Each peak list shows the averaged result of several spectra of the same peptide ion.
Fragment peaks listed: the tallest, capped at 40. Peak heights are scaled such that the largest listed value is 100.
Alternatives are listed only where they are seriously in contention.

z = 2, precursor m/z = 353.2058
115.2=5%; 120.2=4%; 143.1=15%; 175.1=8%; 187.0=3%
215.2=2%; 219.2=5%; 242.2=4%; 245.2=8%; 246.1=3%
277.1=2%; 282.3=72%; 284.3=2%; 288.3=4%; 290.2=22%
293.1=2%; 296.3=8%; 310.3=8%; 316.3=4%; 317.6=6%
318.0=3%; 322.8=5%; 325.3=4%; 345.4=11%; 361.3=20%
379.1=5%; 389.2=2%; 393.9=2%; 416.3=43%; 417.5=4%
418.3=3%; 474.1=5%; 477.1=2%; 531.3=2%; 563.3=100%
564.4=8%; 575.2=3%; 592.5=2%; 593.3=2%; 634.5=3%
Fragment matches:
175.1	y1
288.3	y2
345.4	y3
416.3	y4
563.3	y5
282.3	y5^2
634.5	y6
143.1	b2
290.2	b3
361.3	b4
531.3	b6
115.2	a2
120.2	immonium F
564.4	y5+i
Ranking:
  AAFAGLR: secure
Mods: none
Formula: C32H52N10O8
Monoisotopic mass: 704.3970 Da
Bonds covered: 6 of 6

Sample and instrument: Taxon: Escherichia coli. Dissociation method: CID. Fragments were measured at unit resolution, so match them within 0.5 m/z.